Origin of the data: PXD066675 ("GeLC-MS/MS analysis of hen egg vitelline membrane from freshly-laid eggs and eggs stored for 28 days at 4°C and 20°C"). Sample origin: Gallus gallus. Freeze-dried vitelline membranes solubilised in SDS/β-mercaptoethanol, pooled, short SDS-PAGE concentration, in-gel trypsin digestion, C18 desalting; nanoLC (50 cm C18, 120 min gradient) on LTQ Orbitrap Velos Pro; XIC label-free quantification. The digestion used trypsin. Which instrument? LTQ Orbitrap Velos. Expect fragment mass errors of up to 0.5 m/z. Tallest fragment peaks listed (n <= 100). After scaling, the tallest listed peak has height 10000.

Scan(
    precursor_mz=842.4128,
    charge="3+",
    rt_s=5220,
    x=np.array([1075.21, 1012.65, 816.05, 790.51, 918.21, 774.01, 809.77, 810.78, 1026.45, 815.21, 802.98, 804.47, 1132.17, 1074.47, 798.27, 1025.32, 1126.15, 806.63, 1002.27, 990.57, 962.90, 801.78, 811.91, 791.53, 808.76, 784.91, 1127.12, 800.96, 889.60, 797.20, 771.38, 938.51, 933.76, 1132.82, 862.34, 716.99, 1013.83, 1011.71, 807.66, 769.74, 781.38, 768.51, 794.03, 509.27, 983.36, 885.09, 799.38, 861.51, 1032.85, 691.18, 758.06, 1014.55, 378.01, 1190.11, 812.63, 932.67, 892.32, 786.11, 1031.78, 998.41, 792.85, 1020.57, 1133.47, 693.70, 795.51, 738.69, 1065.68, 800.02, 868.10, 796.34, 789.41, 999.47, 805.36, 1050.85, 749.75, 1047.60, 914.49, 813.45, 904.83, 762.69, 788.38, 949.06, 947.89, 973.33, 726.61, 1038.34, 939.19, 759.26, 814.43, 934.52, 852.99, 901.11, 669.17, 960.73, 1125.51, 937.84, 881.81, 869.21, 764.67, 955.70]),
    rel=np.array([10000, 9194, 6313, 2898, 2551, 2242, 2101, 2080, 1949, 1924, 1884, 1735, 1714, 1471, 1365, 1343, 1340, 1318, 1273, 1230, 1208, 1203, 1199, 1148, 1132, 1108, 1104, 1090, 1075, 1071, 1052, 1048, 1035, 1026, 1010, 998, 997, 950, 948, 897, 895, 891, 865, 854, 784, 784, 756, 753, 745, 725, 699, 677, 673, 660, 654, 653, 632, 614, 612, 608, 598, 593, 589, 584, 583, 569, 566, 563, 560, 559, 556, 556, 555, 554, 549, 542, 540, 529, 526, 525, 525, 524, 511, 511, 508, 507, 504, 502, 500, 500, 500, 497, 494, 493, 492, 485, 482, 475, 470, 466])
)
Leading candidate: M[Oxidation]DDPSEIC[Carbamidomethyl]LSEEISIPAIPHKK
Conf.: fairly confident
Close rivals: none close
PTMs: oxidation on M1 and carbamidomethylation on C8 | Chemical formula: C108H177N27O38S2 | Theoretical neutral mass: 2524.2189 Da | Cleavages seen: 10 of 21 | Neutral mass: 2524.217 Da
Identified fragments:
509.27: y(4)
790.51: y(7)
990.57: y(9)
781.38: y(14)^2
861.51: y(15)^2
918.21: y(16)^2
1026.45: y(18)^2
1074.47: y(19)^2
1132.17: y(20)^2
378.01: b(3)
691.18: b(6)
804.47: b(7)
768.51: b(13)^2
1126.15: b(20)^2
802.98: b(14)-H2O^2
791.53: y(7) M+1
805.36: b(7) M+1